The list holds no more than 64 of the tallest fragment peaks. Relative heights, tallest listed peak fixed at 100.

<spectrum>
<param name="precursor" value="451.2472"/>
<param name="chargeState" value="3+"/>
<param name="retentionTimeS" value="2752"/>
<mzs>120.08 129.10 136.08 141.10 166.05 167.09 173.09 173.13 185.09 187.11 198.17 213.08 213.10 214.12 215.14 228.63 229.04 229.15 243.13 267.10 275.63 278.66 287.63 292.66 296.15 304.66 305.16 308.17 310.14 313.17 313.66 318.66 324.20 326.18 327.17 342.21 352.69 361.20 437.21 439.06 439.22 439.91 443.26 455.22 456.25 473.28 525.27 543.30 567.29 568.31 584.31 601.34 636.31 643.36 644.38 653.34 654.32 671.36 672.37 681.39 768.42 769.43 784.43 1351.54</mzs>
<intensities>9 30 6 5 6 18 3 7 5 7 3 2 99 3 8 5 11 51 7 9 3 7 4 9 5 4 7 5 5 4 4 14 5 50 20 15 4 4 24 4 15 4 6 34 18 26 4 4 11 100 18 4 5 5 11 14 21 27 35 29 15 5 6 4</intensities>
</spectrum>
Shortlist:
  KNVNQSLLELH(cam) | 90%
Elemental formula: C58H98N18O19
Calculated mass: 1350.7256 Da
Matched intensity: 61%
Cleavages seen: 8 of 10
Measured neutral mass: 1350.720 Da
Stretches of unproven order: K1-V3
Ion assignments:
ion	m/z
y1	213.10
LE-CO internal	215.14
b4++	228.63
LE internal	243.13
b5++	292.66
y2-H2O	308.17
b3-H2O	324.20
y2	326.18
b6-H2O++	327.17
b3	342.21
y3-H2O	437.21
b4-NH3	439.22
y3	455.22
b4	456.25
b5-NH3	567.29
y4	568.31
b5	584.31
b6-H2O	653.34
b6-NH3	654.32
b6	671.36
y5	681.39
y6	768.42
b7	784.43

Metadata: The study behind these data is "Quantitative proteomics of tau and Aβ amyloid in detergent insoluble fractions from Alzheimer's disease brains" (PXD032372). The sample derives from Homo sapiens. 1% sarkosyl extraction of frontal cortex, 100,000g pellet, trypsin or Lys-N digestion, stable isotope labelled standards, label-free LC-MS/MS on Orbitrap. Experimental condition: material: frontal cortex; clinical group: Alzheimer's disease. Digestion enzyme: Lys-N. Fragmentation by HCD; spectra measured on Orbitrap Eclipse.